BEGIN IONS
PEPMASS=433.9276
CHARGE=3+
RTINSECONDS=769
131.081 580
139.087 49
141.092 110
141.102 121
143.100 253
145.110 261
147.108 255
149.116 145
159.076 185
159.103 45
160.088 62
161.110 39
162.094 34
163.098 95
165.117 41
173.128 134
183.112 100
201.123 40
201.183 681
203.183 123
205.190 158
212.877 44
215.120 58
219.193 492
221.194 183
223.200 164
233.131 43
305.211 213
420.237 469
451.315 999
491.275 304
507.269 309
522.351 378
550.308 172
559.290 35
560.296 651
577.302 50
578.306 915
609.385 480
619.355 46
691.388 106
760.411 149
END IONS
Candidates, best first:
1. [+304.2054]-DASLSAK[+304.2054] - 50%
2. [+304.2054]-DASISAK[+304.2054] - 50%
The sequence fits with Ile and with Leu.
Observed mass: 1298.761 Da
Peak assignments for the leading candidate:
int(AS-28): 131.081
int(AS): 159.076
int(SL-28): 173.128
int(SL-18): 183.112
int(SL): 201.123
cleaved tag: 305.211
b1: 420.237
y1: 451.315
b2: 491.275
y2: 522.351
a3: 550.308
b3-18: 560.296
b3: 578.306
y3: 609.385
b4: 691.388
b5-18: 760.411

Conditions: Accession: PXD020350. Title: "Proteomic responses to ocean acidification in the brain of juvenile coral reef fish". Material from Acanthochromis polyacanthus was analysed. Recorded for this sample: material: whole brain; time: juvenile, 5 weeks old; extract: protein, tryptic peptides, SCX fractionated; mixed channels: control and elevated CO2 (short-term, long-term, inter-generational) for sensitive and tolerant parental phenotypes. The enzyme used for digestion was trypsin. Source instrument: Q Exactive HF.